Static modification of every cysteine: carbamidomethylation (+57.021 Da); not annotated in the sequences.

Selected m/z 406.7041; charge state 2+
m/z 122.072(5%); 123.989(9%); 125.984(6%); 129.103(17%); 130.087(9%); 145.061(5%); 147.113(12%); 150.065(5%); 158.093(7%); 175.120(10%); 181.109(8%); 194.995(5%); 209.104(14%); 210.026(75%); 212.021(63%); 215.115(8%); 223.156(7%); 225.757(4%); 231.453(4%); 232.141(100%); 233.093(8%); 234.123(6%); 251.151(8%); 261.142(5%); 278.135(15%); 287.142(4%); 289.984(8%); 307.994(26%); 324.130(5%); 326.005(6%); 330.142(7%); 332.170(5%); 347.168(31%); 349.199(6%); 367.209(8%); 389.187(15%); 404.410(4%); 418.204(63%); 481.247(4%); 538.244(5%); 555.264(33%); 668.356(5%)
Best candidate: GSLHAN[+0.9840]GR
Assignment confidence: 99%
Mods: deamidation on N6 | Chemical formula: C32H53N13O12 | Mass error: -0.0 ppm | Backbone bonds with an ion: 6 of 7 | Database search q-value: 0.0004 | Protein's organism: Homo sapiens | Precursor neutral mass: 811.394 Da
What each peak is: 145.061: b2+; 158.093: y1-NH3+; 175.120: y1+; 181.109: int(HA-CO); 209.104: int(HA); 215.115: y2-NH3+; 223.156: int(LH-CO); 232.141: y2+; 251.151: int(LH); 278.135: y5++; 324.130: int(HAN[+0.9840]); 330.142: y3-NH3+; 347.168: y3+; 418.204: y4+; 538.244: y5-NH3+; 555.264: y5+; 668.356: y6+

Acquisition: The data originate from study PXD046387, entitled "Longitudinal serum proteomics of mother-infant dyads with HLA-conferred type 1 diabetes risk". Species: Homo sapiens. Serum proteomes were profiled longitudinally in mother-infant dyads with HLA-conferred type 1 diabetes susceptibility, where infants were weaned to extensively hydrolyzed or regular infant formula. Maternal samples were taken in pregnancy, at delivery and postpartum, and infant samples from cord blood onward, to study feeding effects, dyad correlations and perinatal and age-related changes. Sample details: material: serum; clinical group: HLA-conferred type 1 diabetes risk; time: time of delivery. The proteins were cleaved with trypsin. Spectra were acquired by HCD fragmentation; the instrument was Q Exactive HF.